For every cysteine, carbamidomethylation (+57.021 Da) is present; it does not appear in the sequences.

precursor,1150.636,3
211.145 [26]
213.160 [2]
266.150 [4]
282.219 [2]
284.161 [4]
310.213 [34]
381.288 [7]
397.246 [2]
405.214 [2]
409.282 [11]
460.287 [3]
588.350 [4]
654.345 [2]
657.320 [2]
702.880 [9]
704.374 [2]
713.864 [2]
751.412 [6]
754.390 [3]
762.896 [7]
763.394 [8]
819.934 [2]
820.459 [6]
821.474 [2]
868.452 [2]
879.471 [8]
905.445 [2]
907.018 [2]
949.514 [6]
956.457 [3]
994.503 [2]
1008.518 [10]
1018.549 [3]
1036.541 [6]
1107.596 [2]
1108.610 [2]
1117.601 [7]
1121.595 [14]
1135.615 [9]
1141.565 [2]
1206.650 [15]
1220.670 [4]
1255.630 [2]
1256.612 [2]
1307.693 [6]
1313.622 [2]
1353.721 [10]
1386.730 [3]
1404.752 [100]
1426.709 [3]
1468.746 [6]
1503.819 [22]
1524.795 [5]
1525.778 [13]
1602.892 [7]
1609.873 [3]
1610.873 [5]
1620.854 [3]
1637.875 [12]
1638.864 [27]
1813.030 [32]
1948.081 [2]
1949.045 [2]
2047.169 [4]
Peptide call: VLGNSLVHESVAFNGIPLVVPSVLEQYQTALR (almost certain, 99%)
Modified residues: none | Chemical formula: C157H253N41O46 | Monoisotopic mass: 3448.8718 Da | Bond coverage: 19 of 31
Fragment annotation:
- internal IP, 211.15
- b2+, 213.16
- internal VPS-H2O, 266.15
- internal VPS, 284.16
- internal PLV, 310.21
- internal PSVL, 397.25
- internal SVAF, 405.21
- internal PLVV, 409.28
- y4+, 460.29
- y5+, 588.35
- internal PSVLEQ, 654.35
- y12++, 702.88
- y6+, 751.41
- b15-NH3++, 754.39
- b15++, 762.90
- b15++ M+1, 763.39
- y7+, 879.47
- y16++, 907.02
- b9+, 949.51
- y8+, 1008.52
- b10+, 1036.54
- b11-H2O+, 1117.60
- y9+, 1121.60
- b11+, 1135.62
- b12+, 1206.65
- y10+, 1220.67
- y11+, 1307.69
- b13+, 1353.72
- y12-H2O+, 1386.73
- y12+, 1404.75
- y13+, 1503.82
- b15+, 1524.80
- y14+, 1602.89
- a16+, 1609.87
- y30-NH3++, 1610.87
- b16-NH3+, 1620.85
- b16+, 1637.88
- y16+, 1813.03

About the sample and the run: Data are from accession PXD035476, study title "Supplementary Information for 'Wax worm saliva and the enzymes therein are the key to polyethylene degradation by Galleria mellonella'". In terms of species, the sample is from Galleria mellonella. Proteins were proteolysed with trypsin. Instrument of acquisition: Q Exactive HF.